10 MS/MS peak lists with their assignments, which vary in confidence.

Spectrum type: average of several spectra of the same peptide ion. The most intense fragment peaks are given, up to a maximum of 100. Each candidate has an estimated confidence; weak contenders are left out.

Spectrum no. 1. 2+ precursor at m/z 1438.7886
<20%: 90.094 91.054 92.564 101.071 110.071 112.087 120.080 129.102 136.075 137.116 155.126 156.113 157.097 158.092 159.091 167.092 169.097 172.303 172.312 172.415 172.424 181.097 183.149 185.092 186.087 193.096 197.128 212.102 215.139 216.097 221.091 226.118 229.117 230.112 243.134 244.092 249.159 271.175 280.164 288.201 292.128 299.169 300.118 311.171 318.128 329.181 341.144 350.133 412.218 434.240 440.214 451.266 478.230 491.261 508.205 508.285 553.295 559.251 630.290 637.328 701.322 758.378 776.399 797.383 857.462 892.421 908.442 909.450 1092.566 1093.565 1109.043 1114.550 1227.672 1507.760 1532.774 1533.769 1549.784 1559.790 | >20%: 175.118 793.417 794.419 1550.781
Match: GAIVTGK[+8.0142]VTAVDAK[+8.0142]GATVELADGVEGYLR
How sure: 90%
Source protein: Small ribosomal subunit protein bS1 (rpsA, P0AG67) | Protein positions: 451-479 | Species: Escherichia coli | Order not shown by the fragments: G1-K14, G15-E19, L20-A21, G23-V24
Fragment ions: 175.118 y1 +R, 288.201 y2 +L, 451.266 y3 +Y, 508.285 y4 +G, 637.328 y5 +E, 793.417 y7 +GV, 908.442 y8 +D, 1092.566 y10 +LA, 1549.784 y15, 158.092 y1-NH3, 271.175 y2-NH3, 434.240 y3-NH3, 491.261 y4-NH3, 101.071 a2, 212.102 int GAT-H2O, 230.112 int GAT, 244.092 int ADG, 329.181 int GATV, 350.133 int EGY, 112.087 R-NH3 immonium, 136.075 Y immonium

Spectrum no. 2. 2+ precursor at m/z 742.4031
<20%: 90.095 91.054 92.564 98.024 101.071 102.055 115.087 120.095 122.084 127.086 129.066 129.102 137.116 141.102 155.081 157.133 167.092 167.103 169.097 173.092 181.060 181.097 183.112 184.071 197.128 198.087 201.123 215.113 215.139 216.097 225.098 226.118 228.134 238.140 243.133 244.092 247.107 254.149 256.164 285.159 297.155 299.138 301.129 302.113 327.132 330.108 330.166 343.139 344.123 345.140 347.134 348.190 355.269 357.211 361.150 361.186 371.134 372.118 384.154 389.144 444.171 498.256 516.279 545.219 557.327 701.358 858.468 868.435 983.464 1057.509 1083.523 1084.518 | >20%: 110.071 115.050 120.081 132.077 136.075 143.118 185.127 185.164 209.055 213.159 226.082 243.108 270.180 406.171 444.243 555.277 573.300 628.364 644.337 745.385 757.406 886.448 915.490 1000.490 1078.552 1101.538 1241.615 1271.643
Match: VIGITNEEAISTAR[+10.0083]
How sure: 99%
Source protein: Cysteine synthase A (cysK, P0ABK5) | Protein positions: 247-260 | Species: Escherichia coli | Order not shown by the fragments: V1-I2
Fragment ions: 185.127 y1 +R[+10.0083], 256.164 y2 +A, 357.211 y3 +T, 444.243 y4 +S, 557.327 y5 +I, 628.364 y6 +A, 757.406 y7 +E, 886.448 y8 +E, 1000.490 y9 +N, 1101.538 y10 +T, 1271.643 y12 +GI, 213.159 b2 +VI, 270.180 b3 +G, 868.435 y8-H2O, 983.464 y9-NH3, 1083.523 y10-H2O, 1084.518 y10-NH3, 185.164 a2, 327.132 int TNE-H2O, 345.140 int TNE, 444.171 int NEEA, 102.055 E immonium

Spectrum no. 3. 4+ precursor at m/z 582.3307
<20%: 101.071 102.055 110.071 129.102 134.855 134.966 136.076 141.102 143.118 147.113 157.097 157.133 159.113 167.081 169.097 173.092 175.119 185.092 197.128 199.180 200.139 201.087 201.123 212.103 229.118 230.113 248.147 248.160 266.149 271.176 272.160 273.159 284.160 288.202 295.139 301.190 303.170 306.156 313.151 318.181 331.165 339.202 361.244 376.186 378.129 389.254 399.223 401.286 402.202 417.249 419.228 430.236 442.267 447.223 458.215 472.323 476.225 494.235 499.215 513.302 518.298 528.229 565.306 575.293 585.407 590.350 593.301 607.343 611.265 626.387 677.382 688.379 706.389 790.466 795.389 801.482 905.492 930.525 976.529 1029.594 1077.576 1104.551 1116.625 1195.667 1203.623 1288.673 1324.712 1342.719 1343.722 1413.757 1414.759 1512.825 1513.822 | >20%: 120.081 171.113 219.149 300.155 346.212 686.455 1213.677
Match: RFQK[+8.0142]VFVAEPSVEDTIAILR
How sure: 99%
Source protein: Chaperone protein ClpB (clpB, P63284) | Protein positions: 332-351 | Species: Escherichia coli | Order not shown by the fragments: R1-F6
Fragment ions: 175.119 y1 +R, 288.202 y2 +L, 401.286 y3 +I, 472.323 y4 +A, 585.407 y5 +I, 686.455 y6 +T, 801.482 y7 +D, 930.525 y8 +E, 1029.594 y9 +V, 1116.625 y10 +S, 1213.677 y11 +P, 607.343 y11²⁺, 1342.719 y12 +E, 1413.757 y13 +A, 1512.825 y14 +V, 271.176 y2-NH3, 1195.667 y11-H2O, 1324.712 y12-H2O, 266.149 int PSV-H2O, 284.160 int PSV, 300.155 int VAE, 318.181 int FVA, 346.212 int VFV, 417.249 int VFVA, 447.223 int FVAE, 528.229 int PSVED, 101.071 Q immonium, 102.055 E immonium, 120.081 F immonium, 1343.722 y12 iso1, 1414.759 y13 iso1, 1513.822 y14 iso1

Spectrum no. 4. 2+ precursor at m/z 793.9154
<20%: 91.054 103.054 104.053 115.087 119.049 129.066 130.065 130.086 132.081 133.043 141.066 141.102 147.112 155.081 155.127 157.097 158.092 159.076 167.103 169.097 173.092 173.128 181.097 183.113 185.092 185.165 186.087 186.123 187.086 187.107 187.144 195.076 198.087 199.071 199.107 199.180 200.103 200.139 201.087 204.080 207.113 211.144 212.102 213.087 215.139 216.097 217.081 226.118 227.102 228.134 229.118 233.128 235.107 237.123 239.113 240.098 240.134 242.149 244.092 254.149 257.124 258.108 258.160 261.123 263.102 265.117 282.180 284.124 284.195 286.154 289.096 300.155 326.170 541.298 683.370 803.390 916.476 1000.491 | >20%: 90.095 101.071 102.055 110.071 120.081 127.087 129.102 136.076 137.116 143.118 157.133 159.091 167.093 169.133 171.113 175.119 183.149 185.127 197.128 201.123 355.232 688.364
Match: ALVC[+57.0215]AGVIDFADAVR[+10.0083]
How sure: 99%
Source protein: Malonyl CoA-acyl carrier protein transacylase (fabD, P0AAI9) | Protein positions: 98-112 | Species: Escherichia coli | Order not shown by the fragments: A1-L2, C4-V7, A11-D12, A13-R15
Fragment ions: 355.232 y3 +AVR[+10.0083], 541.298 y5 +AD, 688.364 y6 +F, 803.390 y7 +D, 916.476 y8 +I, 185.127 b2 +AL, 284.195 b3 +V, 157.133 a2, 120.081 F immonium, 133.043 C(cam) immonium

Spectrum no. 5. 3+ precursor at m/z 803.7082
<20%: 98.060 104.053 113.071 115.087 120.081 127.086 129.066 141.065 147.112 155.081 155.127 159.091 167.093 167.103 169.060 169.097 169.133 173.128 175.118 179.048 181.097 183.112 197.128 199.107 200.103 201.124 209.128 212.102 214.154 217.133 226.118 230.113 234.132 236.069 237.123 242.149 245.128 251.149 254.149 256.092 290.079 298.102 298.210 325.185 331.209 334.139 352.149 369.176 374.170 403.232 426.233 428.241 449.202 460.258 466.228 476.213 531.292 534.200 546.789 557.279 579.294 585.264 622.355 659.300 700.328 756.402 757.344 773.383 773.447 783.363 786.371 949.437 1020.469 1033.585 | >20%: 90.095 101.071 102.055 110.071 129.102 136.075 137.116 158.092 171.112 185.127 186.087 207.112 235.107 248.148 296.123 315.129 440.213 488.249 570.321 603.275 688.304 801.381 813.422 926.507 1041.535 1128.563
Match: NAEKQAMEDNK[+15.9949]SDIGWGSQIR[+15.9949]
How sure: 60%
Fragment ions: 186.087 b2 +NA, 315.129 b3 +E, 773.383 b7, 251.149 y4-H2O²⁺, 801.381 y7-H2O, 169.060 b2-NH3, 298.102 b3-NH3, 158.092 a2, 101.071 Q immonium, 102.055 E immonium, 104.053 M immonium, 159.091 W immonium

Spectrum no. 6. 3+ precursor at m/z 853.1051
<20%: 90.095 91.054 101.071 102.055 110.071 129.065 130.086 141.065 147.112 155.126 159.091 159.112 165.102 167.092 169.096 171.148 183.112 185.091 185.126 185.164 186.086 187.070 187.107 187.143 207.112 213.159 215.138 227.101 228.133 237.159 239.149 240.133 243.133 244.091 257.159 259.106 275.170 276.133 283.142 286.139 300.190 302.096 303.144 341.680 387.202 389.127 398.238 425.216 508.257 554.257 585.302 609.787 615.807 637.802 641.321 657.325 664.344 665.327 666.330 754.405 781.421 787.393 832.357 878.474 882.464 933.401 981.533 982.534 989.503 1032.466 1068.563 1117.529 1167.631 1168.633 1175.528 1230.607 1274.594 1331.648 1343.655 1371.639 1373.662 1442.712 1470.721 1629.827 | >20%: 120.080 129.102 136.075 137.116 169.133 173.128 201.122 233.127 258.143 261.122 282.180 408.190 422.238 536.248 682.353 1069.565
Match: ISVVGM[+15.9949]YR[+42.0470]NEETLEPVPYFQK
How sure: 90%
Source protein: Uracil phosphoribosyltransferase (upp, P0A8F0) | Protein positions: 96-116 | Species: Escherichia coli | Order not shown by the fragments: I1-S2, V4-E14
Fragment ions: 147.112 y1 +K, 275.170 y2 +Q, 422.238 y3 +F, 585.302 y4 +Y, 682.353 y5 +P, 341.680 y5²⁺, 781.421 y6 +V, 878.474 y7 +P, 201.122 b2 +IS, 300.190 b3 +V, 129.102 y1-H2O, 130.086 y1-NH3, 257.159 y2-H2O, 258.143 y2-NH3, 665.327 y5-NH3, 989.503 y8-H2O, 183.112 b2-H2O, 282.180 b3-H2O, 173.128 a2, 408.190 int PYF, 536.248 int PYFQ, 101.071 Q immonium, 102.055 E immonium, 120.080 F immonium, 136.075 Y immonium

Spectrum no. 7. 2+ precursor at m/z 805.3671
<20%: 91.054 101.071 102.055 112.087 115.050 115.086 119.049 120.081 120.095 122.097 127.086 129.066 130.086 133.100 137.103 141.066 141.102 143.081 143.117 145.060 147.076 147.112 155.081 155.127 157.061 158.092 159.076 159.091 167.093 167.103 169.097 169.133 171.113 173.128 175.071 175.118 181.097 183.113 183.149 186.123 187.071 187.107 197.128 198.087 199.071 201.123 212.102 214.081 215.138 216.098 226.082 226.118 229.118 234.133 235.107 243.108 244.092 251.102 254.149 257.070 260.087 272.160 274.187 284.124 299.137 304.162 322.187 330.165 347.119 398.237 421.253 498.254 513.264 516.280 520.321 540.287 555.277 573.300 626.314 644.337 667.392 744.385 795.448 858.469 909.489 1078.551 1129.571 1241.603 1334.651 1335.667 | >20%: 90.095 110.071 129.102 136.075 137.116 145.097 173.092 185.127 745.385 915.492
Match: SDYDGYNQFVVHR[+10.0083]
How sure: 99%
Source protein: Tol-Pal system protein TolB (tolB, P0A855) | Protein positions: 185-197 | Species: Escherichia coli | Order not shown by the fragments: S1-D4, G5-Y6
Fragment ions: 185.127 y1 +R[+10.0083], 322.187 y2 +H, 421.253 y3 +V, 520.321 y4 +V, 667.392 y5 +F, 795.448 y6 +Q, 909.489 y7 +N, 1129.571 y9 +GY, 175.071 a2, 101.071 Q immonium, 110.071 H immonium, 120.081 F immonium, 136.075 Y immonium

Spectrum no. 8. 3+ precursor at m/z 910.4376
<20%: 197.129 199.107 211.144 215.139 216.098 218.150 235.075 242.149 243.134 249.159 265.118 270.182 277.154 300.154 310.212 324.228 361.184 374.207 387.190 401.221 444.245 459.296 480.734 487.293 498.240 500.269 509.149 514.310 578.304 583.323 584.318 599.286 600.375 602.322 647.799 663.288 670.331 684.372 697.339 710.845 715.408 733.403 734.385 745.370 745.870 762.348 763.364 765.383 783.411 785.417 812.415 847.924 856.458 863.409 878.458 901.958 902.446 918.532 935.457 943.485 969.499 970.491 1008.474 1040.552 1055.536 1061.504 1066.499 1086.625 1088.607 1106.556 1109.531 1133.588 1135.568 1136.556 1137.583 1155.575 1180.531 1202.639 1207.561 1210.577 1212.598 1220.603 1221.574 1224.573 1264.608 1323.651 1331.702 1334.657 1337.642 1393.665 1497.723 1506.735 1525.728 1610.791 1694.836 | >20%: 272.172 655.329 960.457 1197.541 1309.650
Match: SM[+15.9949]NC[+57.0215]LTEALGLSQPGNGSLLATHADR
How sure: 90%
Source protein: Dihydroxy-acid dehydratase (ilvD, P05791) | Protein positions: 203-228 | Species: Escherichia coli | Order not shown by the fragments: S1-M2, N3-C4, L5-N16, G17-L19, D25-R26
Fragment ions: 361.184 y3 +ADR, 498.240 y4 +H, 599.286 y5 +T, 300.154 y5²⁺, 670.331 y6 +A, 783.411 y7 +L, 1040.552 y10 +GSL, 235.075 b2 +SM[+15.9949], 509.149 b4 +NC[+57.0215], 1220.603 b24²⁺, 1137.583 y11-NH3, 1506.735 y15-NH3

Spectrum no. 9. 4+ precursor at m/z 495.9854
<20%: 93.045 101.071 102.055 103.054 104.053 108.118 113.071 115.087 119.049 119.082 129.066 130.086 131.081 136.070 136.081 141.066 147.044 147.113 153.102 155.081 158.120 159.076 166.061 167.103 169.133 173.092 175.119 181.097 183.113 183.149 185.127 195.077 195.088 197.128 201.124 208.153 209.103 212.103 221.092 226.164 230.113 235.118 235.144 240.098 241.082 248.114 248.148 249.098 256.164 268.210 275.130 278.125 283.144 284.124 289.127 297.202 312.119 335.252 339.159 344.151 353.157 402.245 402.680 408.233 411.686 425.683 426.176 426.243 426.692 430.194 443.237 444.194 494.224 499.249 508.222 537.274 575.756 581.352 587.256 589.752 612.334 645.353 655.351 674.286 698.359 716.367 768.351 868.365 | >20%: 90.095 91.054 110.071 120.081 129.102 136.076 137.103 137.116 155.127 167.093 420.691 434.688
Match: YGAHGTSH[+57.0215]FYVTQE[+57.0215]AAK
How sure: 90%
Other contenders: YGAH[+57.0215]GTSHFYVTQE[+57.0215]AAK (prob. 5%)
The peaks do not settle the modification site.
Source protein: Acetate kinase (ackA, P0A6A3) | Protein positions: 179-195 | Species: Escherichia coli | Order not shown by the fragments: Y1-G2, A3-G5, V11-A16
Fragment ions for the first candidate: 147.113 y1 +K, 499.249 y12³⁺, 221.092 b2 +YG, 587.256 b6, 674.286 b7 +S, 868.365 b8 +H[+57.0215], 434.688 b8²⁺, 508.222 b9²⁺ +F, 589.752 b10²⁺ +Y, 129.102 y1-H2O, 130.086 y1-NH3, 201.124 y2-NH3, 425.683 b8-H2O²⁺, 101.071 Q immonium, 110.071 H immonium, 120.081 F immonium, 136.076 Y immonium

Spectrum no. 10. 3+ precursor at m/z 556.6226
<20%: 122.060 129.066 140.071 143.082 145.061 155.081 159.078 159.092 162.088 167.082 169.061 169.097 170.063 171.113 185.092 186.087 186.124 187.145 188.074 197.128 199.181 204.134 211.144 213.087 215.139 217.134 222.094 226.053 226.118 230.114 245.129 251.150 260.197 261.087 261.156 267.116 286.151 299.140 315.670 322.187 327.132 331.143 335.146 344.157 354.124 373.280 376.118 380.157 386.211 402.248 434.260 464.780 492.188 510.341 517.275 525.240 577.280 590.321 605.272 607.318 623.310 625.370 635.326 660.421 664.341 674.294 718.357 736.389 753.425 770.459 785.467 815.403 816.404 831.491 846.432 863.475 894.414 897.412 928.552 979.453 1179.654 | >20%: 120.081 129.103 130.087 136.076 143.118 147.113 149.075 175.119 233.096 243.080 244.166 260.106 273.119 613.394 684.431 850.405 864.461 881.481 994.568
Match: MQAASGQLQQS[+27.9949]HLLK
How sure: 99%
Source protein: Large ribosomal subunit protein uL29 (rpmC, P0A7M6) | Protein positions: 30-44 | Species: Escherichia coli | Order not shown by the fragments: M1-Q2, A4-S5, G6-Q7
Fragment ions: 147.113 y1 +K, 260.197 y2 +L, 373.280 y3 +L, 187.145 y3²⁺, 510.341 y4 +H, 625.370 y5 +S[+27.9949], 753.425 y6 +Q, 881.481 y7 +Q, 994.568 y8 +L, 1179.654 y10 +GQ, 590.321 y10²⁺, 260.106 b2 +MQ, 331.143 b3 +A, 674.294 b7, 129.103 y1-H2O, 130.087 y1-NH3, 736.389 y6-NH3, 863.475 y7-H2O, 864.461 y7-NH3, 243.080 b2-NH3, 230.114 int AAS, 273.119 int SGQ, 344.157 int ASGQ

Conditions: Taxonomy: Escherichia coli. Ion dissociation was performed by HCD.